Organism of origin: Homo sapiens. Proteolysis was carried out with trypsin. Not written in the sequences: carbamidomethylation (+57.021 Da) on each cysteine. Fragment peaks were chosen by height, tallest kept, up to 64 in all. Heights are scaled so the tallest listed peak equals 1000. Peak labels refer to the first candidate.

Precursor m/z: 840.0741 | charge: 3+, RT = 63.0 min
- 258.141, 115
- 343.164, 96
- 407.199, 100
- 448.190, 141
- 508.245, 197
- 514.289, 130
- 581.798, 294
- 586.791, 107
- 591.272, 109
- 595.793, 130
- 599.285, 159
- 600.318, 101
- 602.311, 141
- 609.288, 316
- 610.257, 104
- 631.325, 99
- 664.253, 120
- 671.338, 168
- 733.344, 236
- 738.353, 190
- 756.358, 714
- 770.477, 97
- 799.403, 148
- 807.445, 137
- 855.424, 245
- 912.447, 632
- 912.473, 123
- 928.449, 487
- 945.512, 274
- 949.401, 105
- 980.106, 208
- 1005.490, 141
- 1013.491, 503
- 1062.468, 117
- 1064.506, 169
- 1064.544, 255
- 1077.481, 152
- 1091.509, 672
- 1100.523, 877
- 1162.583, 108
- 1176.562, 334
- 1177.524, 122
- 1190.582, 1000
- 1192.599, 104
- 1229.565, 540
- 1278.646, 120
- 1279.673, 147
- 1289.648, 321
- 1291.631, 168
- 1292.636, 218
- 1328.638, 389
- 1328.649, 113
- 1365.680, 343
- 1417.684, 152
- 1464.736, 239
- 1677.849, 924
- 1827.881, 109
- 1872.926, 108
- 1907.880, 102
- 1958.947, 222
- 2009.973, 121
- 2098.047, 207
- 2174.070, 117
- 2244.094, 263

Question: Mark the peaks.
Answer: [(1190.582, "b11"), (1100.523, "y10"), (756.358, "y6"), (1091.509, "b10"), (912.447, "y8"), (1229.565, "y11"), (1013.491, "y9"), (928.449, "b9"), (1328.638, "y12"), (1289.648, "b12"), (609.288, "y5"), (855.424, "y7"), (508.245, "y4"), (738.353, "y6-H2O"), (799.403, "b8"), (595.793, "b11++"), (258.141, "y2-H2O"), (591.272, "y5-H2O"), (1162.583, "a11"), (586.791, "b11-H2O++"), (600.318, "b5"), (407.199, "y3")]

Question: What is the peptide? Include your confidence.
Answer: IKWGDAGAEYVVESTGVFTTMEK
Confidence: almost certain

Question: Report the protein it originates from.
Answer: Glyceraldehyde-3-phosphate dehydrogenase (GAPDH, P04406), residues 85 to 107.